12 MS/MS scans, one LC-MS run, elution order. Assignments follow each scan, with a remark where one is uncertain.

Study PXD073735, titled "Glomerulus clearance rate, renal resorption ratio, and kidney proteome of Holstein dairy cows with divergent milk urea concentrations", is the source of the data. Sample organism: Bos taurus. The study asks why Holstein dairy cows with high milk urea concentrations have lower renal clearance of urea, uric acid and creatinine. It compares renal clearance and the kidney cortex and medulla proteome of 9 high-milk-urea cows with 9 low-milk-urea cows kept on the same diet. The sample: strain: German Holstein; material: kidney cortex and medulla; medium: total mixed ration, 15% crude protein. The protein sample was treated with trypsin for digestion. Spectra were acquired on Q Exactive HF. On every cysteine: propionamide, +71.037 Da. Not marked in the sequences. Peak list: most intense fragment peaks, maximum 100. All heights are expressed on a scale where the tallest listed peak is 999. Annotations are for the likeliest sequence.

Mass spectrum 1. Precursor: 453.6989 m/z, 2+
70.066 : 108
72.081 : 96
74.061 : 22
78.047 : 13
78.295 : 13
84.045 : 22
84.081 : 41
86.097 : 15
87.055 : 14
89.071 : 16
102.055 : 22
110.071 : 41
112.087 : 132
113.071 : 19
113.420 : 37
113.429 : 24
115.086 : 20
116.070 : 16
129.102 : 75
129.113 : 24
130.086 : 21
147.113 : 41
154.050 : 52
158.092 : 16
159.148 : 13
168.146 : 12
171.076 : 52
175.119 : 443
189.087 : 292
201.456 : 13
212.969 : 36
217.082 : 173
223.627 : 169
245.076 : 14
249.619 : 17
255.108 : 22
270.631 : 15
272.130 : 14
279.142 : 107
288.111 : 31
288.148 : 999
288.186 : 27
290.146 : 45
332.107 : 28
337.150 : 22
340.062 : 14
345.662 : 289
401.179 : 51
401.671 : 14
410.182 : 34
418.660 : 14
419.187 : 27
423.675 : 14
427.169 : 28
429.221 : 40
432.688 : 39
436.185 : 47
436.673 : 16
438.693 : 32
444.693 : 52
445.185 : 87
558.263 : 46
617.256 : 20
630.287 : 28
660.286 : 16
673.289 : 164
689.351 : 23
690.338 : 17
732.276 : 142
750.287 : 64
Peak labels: b2 (288.15), y1 (175.12), b6 (732.28), imm R-NH3 (112.09), precursor-NH3^2 (445.19), y6 (750.29), precursor-H2O^2 (444.69), y3 (401.18), y2 (290.15), a1 (129.11), b5 (617.26), y1-NH3 (158.09)
Sequence: RMAM[Oxidation]E[Dehydrated]DR, probability 0.45; or RMAM[Oxidation]ED[Dehydrated]R, probability 0.25; or RM[Oxidation]AME[Dehydrated]DR, probability 0.15; or none of these, probability 0.15
Protein match: Scaffold attachment factor B2 (SAFB2, A0AAA9S1Z4)

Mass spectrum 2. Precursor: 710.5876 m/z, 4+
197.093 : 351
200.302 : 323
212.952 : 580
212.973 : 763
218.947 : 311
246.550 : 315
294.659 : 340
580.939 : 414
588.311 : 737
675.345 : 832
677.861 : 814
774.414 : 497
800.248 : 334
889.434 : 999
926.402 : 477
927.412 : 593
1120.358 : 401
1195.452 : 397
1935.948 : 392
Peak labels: y8 (889.43), y6 (675.35), y5 (588.31), b8 (927.41), y7 (774.41), b17^2 (926.40), y5^2 (294.66)
Sequence: PGQDTYQHPPKDSSGQQVDVSPTSQR, probability 0.60; or none of these, probability 0.40

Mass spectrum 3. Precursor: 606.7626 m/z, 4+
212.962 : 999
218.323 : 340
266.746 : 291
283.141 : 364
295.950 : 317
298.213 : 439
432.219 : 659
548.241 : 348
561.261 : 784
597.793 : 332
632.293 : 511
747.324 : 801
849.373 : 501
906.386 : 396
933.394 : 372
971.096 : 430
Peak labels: y7 (747.32), y5 (561.26), y4 (432.22), y6 (632.29), b9 (849.37), b10 (906.39), internal GPQ (283.14), b6-H2O (548.24)
Sequence: EPGPQGPGEGADAGPSSGQDAEDAAR with an M+1 precursor, probability 0.45; or EPGPQGPGEGADAGPSSGQ[Deamidated]DAEDAAR, probability 0.15; or none of these, probability 0.40

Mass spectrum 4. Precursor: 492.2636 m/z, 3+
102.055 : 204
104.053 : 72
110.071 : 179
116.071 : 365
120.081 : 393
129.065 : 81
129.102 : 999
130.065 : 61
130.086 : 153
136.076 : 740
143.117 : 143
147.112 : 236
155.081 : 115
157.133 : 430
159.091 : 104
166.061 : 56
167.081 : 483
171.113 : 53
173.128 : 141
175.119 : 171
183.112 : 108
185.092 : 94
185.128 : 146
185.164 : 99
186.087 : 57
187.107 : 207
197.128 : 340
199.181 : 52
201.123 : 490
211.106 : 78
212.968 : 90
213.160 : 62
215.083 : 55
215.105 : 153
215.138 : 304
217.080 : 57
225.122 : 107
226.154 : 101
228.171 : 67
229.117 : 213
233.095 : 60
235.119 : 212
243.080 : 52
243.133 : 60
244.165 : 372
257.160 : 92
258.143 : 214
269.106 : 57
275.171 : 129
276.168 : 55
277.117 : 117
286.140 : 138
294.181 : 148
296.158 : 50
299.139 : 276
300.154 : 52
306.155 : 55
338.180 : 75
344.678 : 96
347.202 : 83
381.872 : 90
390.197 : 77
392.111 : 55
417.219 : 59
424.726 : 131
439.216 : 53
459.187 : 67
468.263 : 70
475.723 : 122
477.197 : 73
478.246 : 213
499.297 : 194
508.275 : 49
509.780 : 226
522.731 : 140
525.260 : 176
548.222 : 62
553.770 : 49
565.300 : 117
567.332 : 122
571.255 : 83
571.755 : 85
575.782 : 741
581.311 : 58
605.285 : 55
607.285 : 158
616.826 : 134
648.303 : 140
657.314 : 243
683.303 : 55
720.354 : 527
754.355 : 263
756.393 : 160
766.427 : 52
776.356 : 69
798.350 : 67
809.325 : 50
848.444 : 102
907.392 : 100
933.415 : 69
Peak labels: y1-H2O (129.10), imm Y (136.08), y6 (720.35), y2 (244.17), a2 (215.14), y1 (147.11), y9^2 (509.78), a1 (102.06), y1-NH3 (130.09), internal AE[Methyl]A (286.14), y11^2 (616.83), y7^2 (424.73), b2-H2O (225.12), y7 (848.44), y2-H2O (226.15), internal PDYT (477.20), b2 (243.13), y10^2 (581.31), y5-H2O (605.29), b4-H2O (439.22), b3-H2O (296.16), y4 (508.28)
Sequence: ELAE[Methyl]AVKPDYTPK, probability 0.90
Modifications: methylation on E4; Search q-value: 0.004; Protein match: Beta-ureidopropionase (UPB1, A7MBE8)

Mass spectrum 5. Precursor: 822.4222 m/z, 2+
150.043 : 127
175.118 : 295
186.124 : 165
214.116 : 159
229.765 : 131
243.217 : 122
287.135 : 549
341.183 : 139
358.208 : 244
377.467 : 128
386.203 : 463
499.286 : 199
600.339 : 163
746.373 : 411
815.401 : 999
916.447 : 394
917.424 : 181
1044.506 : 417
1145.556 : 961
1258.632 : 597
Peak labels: y9 (1145.56), y10 (1258.63), b3 (386.20), y8 (1044.51), y1 (175.12), a3 (358.21), b4 (499.29), b5 (600.34)
Sequence: EQKITEM[Oxidation]VYAIFR, probability 0.65; or none of these, probability 0.35

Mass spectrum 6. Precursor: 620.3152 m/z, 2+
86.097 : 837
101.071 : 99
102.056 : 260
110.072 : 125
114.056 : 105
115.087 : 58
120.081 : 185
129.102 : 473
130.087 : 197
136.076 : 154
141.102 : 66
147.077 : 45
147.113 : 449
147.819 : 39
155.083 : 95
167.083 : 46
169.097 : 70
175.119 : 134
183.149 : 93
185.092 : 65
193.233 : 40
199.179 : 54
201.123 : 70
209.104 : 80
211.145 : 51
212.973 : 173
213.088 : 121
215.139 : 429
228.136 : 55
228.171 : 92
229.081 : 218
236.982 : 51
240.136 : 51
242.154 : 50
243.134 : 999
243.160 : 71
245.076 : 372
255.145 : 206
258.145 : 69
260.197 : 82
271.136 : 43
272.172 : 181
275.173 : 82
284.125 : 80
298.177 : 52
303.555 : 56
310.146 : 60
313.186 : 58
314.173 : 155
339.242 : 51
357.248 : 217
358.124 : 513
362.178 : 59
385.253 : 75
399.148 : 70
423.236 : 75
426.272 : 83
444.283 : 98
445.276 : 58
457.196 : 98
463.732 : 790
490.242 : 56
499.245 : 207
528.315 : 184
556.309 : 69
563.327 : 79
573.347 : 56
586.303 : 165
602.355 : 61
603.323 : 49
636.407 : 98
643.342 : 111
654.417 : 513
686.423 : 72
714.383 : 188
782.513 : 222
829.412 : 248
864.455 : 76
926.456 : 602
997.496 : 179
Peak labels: b2 (243.13), imm L/I (86.10), y8^2 (463.73), y8 (926.46), a2 (215.14), imm E (102.06), y7 (829.41), y9^2 (499.25), y2-NH3 (255.15), y6 (714.38), y4 (528.32), y2 (272.17), y9 (997.50), b3 (314.17), y1 (175.12), internal PD (213.09), y5 (643.34), internal LP-CO (183.15), internal APD (284.13), y3 (385.25), internal PDAD (399.15), internal AP (169.10), internal AP-CO (141.10), internal PD-CO (185.09), y9-H2O^2 (490.24), internal LP (211.15)
Sequence: LEAPDADE[Methyl]LPR, probability 0.90
Modifications: methylation on E8; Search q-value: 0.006; Protein match: Aconitate hydratase, mitochondrial (ACO2, P20004)

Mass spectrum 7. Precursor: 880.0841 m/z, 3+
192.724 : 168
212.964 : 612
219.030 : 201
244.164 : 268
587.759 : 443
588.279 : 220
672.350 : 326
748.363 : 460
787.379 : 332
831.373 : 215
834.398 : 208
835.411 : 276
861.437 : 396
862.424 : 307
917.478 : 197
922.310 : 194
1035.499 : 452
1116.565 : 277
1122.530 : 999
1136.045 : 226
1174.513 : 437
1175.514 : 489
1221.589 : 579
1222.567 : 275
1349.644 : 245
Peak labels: y9 (1122.53), y10 (1221.59), y21-NH3^2 (1175.51), y6 (748.36), y8 (1035.50), b11^2 (587.76), b11 (1174.51), y7 (861.44), b7 (787.38), b6 (672.35), b22-H2O^2 (1222.57), y11 (1349.64)
Sequence: RLAEAMDSGQDLQVSCLNTEQTR with an M+2 precursor, probability 0.90
Modifications: only the fixed ones; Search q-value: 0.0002; Protein match: Hydroxyproline dehydrogenase (PRODH2, A6QQ74)

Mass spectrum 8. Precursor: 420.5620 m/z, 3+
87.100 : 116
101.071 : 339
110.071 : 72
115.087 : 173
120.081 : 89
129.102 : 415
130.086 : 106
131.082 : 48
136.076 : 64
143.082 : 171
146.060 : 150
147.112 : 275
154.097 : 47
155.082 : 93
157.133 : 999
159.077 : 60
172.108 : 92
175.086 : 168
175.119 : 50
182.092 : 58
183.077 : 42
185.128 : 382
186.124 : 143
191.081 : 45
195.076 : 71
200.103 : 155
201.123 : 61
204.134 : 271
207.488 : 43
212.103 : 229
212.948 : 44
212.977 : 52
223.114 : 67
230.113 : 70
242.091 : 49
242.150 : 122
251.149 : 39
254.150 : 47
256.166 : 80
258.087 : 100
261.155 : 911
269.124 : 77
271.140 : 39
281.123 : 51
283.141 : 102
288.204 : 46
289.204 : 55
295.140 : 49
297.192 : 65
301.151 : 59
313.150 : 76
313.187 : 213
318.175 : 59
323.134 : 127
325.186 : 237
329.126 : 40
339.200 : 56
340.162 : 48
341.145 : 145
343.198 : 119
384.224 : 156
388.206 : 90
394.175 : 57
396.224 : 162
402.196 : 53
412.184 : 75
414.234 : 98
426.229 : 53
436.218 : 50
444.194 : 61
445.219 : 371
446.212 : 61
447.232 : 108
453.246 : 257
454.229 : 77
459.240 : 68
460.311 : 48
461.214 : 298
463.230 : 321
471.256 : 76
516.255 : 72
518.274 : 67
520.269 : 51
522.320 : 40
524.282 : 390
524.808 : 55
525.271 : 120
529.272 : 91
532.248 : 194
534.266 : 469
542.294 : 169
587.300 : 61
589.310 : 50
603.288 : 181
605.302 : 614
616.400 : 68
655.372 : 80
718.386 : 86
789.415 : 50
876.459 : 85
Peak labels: a2 (157.13), y3 (261.16), y6 (605.30), y5 (534.27), y1-H2O (129.10), b6-H2O (524.28), b2 (185.13), y4-H2O (445.22), imm Q (101.07), y4 (463.23), y1 (147.11), y2 (204.13), b5-H2O (453.25), internal ASA-H2O (212.10), b3 (313.19), internal AA-CO (115.09), internal AA (143.08), b6 (542.29), b4 (384.22), internal QA (200.10), y2-H2O (186.12), internal LQ (242.15), b6-NH3 (525.27), internal ASAL (343.20), y1-NH3 (130.09), internal QA-CO (172.11), y11-H2O^2 (529.27), y7 (718.39), y9 (876.46), b7 (655.37), internal ALA (256.17), b5-NH3 (454.23), b5 (471.26), internal ASA (230.11), internal AS (159.08), y3^2 (131.08)
Sequence: ALQASALAAW[Oxidation]GGK, probability 0.75; or none of these, probability 0.25

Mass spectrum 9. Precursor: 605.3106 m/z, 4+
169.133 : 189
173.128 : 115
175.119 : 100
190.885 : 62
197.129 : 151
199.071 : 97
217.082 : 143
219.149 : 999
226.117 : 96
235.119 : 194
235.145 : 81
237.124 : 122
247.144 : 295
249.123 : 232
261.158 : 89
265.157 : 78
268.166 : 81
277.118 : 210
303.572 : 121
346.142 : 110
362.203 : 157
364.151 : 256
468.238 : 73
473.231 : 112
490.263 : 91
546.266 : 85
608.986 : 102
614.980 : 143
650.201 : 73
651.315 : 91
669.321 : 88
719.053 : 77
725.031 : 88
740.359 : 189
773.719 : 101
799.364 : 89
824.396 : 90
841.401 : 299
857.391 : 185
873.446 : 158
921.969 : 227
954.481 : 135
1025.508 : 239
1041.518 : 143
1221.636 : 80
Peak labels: a2 (219.15), y7 (841.40), b2 (247.14), internal FES (364.15), y9 (1025.51), internal FE-CO (249.12), y16^2 (921.97), internal FE (277.12), internal PV-CO (169.13), y6 (740.36), y15^2 (873.45), y3 (362.20), internal PV (197.13), internal ES (217.08), y16^3 (614.98), y8 (954.48), y4-NH3^2 (237.12), y4-NH3 (473.23), internal FES-H2O (346.14), y20^3 (773.72), internal ES-H2O (199.07), y4 (490.26), y2 (261.16), internal PVA (268.17), y11 (1221.64)
Sequence: VFESLPH[Oxidation]ENKPVALTSYQTNK, probability 0.55; or VFESLP[Oxidation]HENKPVALTSYQTNK, probability 0.05; or VFESLPHENKP[Oxidation]VALTSYQTNK, probability 0.05; or none of these, probability 0.35

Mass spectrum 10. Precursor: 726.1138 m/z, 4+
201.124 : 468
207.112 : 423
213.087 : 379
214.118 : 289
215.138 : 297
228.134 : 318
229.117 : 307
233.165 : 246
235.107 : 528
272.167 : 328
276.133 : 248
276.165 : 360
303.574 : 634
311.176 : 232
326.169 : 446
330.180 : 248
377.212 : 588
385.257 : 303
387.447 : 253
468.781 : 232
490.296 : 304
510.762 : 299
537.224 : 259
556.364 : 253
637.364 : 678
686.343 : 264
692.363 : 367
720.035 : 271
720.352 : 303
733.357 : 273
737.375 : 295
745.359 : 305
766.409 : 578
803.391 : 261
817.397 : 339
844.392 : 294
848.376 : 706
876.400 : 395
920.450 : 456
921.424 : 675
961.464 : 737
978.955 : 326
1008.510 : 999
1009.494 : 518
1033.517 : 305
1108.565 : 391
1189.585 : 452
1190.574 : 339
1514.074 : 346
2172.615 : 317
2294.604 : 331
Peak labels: y8 (1008.51), b10 (961.46), b9 (848.38), y5 (637.36), y3 (377.21), y6 (766.41), b12 (1189.59), y2 (276.17), y4 (490.30)
Sequence: VPSSYGAGELLDFSLADAVNQEFLTTR with an M+1 precursor, probability 0.55; or VPSSYGAGELLDFSLADAVN[Deamidated]QEFLTTR, probability 0.25; or VPSSYGAGELLDFSLADAVNQ[Deamidated]EFLTTR, probability 0.05
Protein match: Desmin (DES, O62654)

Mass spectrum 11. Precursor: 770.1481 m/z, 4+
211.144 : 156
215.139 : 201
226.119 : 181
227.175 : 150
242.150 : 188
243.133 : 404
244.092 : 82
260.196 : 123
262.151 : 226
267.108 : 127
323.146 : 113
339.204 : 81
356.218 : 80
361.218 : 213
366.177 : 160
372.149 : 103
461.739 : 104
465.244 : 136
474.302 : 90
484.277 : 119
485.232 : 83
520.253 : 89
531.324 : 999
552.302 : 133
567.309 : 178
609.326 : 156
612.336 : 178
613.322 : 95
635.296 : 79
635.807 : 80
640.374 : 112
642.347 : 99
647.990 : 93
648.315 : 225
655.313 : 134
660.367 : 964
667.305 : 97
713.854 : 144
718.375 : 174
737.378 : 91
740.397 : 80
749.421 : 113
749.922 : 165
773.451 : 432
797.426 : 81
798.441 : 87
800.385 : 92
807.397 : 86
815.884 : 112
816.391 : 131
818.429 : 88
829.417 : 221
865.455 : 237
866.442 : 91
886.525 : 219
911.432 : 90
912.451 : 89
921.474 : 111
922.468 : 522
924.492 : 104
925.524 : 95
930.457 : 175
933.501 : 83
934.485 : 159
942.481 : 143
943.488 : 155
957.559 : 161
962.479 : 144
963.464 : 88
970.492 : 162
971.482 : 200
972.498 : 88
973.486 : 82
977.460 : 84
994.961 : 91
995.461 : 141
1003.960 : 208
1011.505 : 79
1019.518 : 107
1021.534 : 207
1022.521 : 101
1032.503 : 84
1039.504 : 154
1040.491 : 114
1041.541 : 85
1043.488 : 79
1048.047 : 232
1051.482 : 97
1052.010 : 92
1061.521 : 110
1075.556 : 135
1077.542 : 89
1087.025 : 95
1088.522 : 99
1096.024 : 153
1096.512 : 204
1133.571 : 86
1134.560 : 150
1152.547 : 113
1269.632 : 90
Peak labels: y5 (531.32), y6 (660.37), y7 (773.45), b2 (243.13), y22^2 (1048.05), y2 (262.15), y8 (886.53), y3 (361.22), b22^2 (1003.96), a2 (215.14), b5 (612.34), y9 (957.56), b11 (1039.50), b24^2 (1096.02), b22-NH3^2 (995.46), b4 (484.28), b25^2 (1152.55), y21^2 (1019.52), y6-H2O (642.35), b23-H2O^2 (1051.48), b24-H2O^2 (1087.03), b22-H2O^2 (994.96), y4 (474.30), b8 (797.43), b7 (740.40), b3 (356.22)
Sequence: LELQQGAGGQGGGGGGLSHEDTLALLEGLVSR with an M+1 precursor, probability 0.99
Modifications: none; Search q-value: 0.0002; Protein match: Sad1 and UNC84 domain containing 2 (SUN2, F6PTU3)

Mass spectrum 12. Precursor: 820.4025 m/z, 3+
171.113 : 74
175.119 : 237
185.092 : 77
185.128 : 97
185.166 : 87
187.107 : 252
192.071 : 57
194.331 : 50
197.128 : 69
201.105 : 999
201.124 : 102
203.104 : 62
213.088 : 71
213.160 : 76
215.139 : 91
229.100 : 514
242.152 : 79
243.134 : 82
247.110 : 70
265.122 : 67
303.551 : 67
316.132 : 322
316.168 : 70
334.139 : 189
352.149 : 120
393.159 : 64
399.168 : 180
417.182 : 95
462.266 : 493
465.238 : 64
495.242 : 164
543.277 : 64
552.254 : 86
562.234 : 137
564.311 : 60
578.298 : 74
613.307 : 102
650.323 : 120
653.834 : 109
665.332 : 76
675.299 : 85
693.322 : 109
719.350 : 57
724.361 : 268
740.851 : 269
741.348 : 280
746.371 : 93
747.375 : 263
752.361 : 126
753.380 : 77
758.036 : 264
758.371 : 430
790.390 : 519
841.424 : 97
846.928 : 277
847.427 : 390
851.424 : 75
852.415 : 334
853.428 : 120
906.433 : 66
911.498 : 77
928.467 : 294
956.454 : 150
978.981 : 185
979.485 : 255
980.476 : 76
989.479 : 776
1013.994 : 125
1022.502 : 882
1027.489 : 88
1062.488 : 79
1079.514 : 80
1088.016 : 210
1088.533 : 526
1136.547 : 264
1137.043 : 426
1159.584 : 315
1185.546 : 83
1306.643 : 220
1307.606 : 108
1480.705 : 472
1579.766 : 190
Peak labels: internal PM-CO (201.11), y17^2 (1022.50), y8 (989.48), y9 (1088.53), y13^2 (790.39), internal PM (229.10), y4 (462.27), y12 (1480.71), y19^3+i (758.37), y19^2+i (1137.04), y14^2+i (847.43), y7 (852.42), internal PMS (316.13), y10 (1159.58), y15^2 (928.47), y12^2+i (741.35), y14^2 (846.93), y12^2 (740.85), y6 (724.36), y19^2 (1136.55), y19^3 (758.04), y16^2+i (979.49), b2 (187.11), y1 (175.12), y11 (1306.64), y18^2 (1088.02), y13 (1579.77), internal STY-H2O (334.14), y16^2 (978.98), y8^2 (495.24), y17-NH3^2 (1013.99), internal STY (352.15), y11^2 (653.83), internal PMSTYL (693.32), internal VT (201.12), internal PMST (417.18), internal LV-CO (185.17), y18-NH3^2 (1079.51), internal LV (213.16), internal AV (171.11), internal VP (197.13), internal CFA (393.16)
Sequence: SVPMSTYLVCFAVHQFDSVTR with an M+1 precursor, probability 0.99
Modifications: only the fixed ones; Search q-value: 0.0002; Protein match: Glutamyl aminopeptidase (ENPEP, Q32LQ0)